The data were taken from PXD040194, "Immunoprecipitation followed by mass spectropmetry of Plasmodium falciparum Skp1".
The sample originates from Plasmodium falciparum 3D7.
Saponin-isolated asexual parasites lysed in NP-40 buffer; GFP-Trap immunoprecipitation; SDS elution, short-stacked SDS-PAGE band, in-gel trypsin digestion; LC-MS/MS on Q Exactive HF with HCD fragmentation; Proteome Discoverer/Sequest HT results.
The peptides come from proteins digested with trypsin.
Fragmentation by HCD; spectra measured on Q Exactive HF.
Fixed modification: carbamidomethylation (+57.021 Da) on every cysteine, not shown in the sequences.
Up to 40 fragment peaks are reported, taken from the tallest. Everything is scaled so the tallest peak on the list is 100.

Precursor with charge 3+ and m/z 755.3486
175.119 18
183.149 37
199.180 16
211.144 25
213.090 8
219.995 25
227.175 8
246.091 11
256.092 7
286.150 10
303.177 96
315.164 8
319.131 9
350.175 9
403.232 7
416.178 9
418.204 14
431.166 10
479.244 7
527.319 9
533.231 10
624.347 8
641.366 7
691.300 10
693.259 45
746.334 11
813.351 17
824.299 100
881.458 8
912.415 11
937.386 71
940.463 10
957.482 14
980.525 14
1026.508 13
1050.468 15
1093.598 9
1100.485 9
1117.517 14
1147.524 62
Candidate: VGSGLLNMNACPLIMCDDQR 99%
Modifications: only the fixed ones | Elemental formula: C91H154N28O31S4 | Monoisotopic mass: 2263.0218 Da | Intensity explained: 76% | Backbone bonds with an ion: 12 of 19 | From protein: Long-chain-fatty-acid--CoA ligase (PF3D7_0525100, Q8I3L4) | Position in protein: 93-112 | Observed mass: 2263.024 Da | Residues whose order the peaks leave open: V1-L6, M8-A10
Peak annotations: 824.299 is y(6), 303.177 is y(2), 937.386 is y(7), 1147.524 is y(9), 693.259 is y(5), 183.149 is int(PL-CO), 211.144 is int(PL), 175.119 is y(1), 199.180 is int(LL-CO), 1050.468 is y(8), 418.204 is y(3), 1117.517 is b(11), 957.482 is b(10), 246.091 is int(NM), 940.463 is b(10)-NH3, 286.150 is y(2)-NH3, 533.231 is y(4), 1100.485 is b(11)-NH3, 527.319 is b(6), 315.164 is int(GSGL), 227.175 is int(LL), 641.366 is b(7)